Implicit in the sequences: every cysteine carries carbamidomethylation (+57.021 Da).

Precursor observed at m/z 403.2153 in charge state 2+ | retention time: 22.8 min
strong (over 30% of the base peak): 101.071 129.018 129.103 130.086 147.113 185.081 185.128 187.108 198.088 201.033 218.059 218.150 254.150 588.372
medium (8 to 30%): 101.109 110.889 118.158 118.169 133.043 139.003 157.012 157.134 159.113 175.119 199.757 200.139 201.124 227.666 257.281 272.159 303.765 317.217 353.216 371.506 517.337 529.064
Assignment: GCALSVAK
Estimated confidence: 0.99
Modified residues: only the fixed ones
Molecular formula: C33H60N10O11S
Calculated mass: 804.4164 Da
Precursor mass error: -0.4 ppm
Bonds covered: 5 of 7
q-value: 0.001
Source protein: Protein MEMO1 (dMEMO, Q9VG04)
Peaks accounted for: 147.113 is y1 | 218.150 is y2 | 317.217 is y3 | 517.337 is y5 | 588.372 is y6 | 218.059 is b2 | 129.103 is y1-H2O | 130.086 is y1-NH3 | 200.139 is y2-H2O | 201.124 is y2-NH3 | 254.150 is int ALS-H2O | 272.159 is int ALS | 101.109 is K immonium | 133.043 is C(cam) immonium

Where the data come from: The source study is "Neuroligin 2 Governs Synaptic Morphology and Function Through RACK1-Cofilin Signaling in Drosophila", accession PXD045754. Sample from Drosophila melanogaster. Proteins were cut into peptides with trypsin. MS2 spectra: HCD, acquired on Q Exactive.